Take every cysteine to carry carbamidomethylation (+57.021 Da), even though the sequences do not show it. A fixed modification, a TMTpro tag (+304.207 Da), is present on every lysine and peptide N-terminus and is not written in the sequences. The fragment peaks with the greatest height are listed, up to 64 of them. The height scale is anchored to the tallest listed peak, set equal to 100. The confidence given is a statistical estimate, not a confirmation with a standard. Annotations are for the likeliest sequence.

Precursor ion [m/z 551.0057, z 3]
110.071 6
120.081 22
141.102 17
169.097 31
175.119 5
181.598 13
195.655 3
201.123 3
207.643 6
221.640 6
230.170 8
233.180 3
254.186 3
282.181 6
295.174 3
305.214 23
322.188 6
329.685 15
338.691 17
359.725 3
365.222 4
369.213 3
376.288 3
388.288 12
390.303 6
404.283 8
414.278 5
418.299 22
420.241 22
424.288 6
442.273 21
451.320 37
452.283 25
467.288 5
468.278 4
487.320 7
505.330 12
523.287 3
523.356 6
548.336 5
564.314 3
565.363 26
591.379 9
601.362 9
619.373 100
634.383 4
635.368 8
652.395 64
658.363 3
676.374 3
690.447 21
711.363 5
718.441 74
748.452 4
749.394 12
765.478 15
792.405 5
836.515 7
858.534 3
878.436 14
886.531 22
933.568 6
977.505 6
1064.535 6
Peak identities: [(451.32, "y1 +K"), (565.36, "y2 +N"), (652.40, "y3 +S"), (765.48, "y4 +I"), (836.52, "y5 +A"), (933.57, "y6 +P"), (467.29, "y6²⁺"), (418.30, "b1 +I"), (505.33, "b2 +S"), (619.37, "b3 +N"), (718.44, "b4 +V"), (886.53, "b6 +PA"), (548.34, "y2-NH3"), (634.38, "y3-H2O"), (635.37, "y3-NH3"), (748.45, "y4-NH3"), (487.32, "b2-H2O"), (601.36, "b3-H2O"), (390.30, "a1"), (591.38, "a3"), (690.45, "a4"), (858.53, "a6"), (141.10, "PA-CO internal"), (169.10, "PA internal"), (201.12, "IS internal"), (282.18, "PAI internal"), (369.21, "PAIS internal"), (305.21, "whole tag")]
Sequence: ISNVPAISNK [99%]
PTMs: only the fixed ones
Molecular formula: C61[13C]14H129N15[15N]4O21
Bonds covered: 9 of 9
Protein match: Prolargin (Prelp, Q9JK53)
Residues: 299-308
Observed mass: 1649.995 Da

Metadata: Sample origin: Mus musculus. Proteins were proteolysed with trypsin. Note that the data were acquired on Orbitrap Eclipse with HCD fragmentation.